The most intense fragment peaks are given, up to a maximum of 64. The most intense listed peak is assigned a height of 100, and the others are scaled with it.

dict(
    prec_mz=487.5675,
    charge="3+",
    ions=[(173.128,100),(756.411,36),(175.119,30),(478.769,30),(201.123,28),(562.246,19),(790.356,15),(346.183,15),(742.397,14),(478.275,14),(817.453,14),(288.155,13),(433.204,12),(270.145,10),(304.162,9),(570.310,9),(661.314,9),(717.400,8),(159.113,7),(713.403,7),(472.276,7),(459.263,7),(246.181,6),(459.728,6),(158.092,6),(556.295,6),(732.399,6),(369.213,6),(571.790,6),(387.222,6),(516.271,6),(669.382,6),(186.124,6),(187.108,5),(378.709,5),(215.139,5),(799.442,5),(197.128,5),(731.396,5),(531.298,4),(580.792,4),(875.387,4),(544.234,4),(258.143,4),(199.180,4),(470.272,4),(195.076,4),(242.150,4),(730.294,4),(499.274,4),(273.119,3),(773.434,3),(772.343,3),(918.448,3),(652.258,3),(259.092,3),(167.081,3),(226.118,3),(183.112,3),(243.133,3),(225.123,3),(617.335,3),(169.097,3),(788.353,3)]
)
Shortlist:
#1 [+57.0215]-NEELKEVEEER (60%)
#2 NE[+57.0215]ELKEVEEER (15%)
These differ only in where the modification sits.
Measured neutral mass: 1459.681 Da
Explained peaks (first sequence):
175.119 → y1
304.162 → y2
433.204 → y3
562.246 → y4
661.314 → y5
790.356 → y6
918.448 → y7
459.728 → y7^2
516.271 → y8^2
580.792 → y9^2
158.092 → y1-NH3
544.234 → y4-H2O
772.343 → y6-H2O
571.790 → y9-H2O^2
273.119 → a2

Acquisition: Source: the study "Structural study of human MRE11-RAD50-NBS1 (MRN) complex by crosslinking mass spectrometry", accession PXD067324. The biological source of the sample is Homo sapiens. Sample details: material: purified recombinant MRN complex with ATM and DNA; strain: Expi293F (expression host); treatment: BS3 crosslinking with 80 bp dsDNA, ATP and ATM; extract: in-gel trypsin digest. The protease used was trypsin. Recorded on Orbitrap Exploris 480. Fragment m/z values are singly charged equivalents where a charge could be assigned, and as recorded otherwise.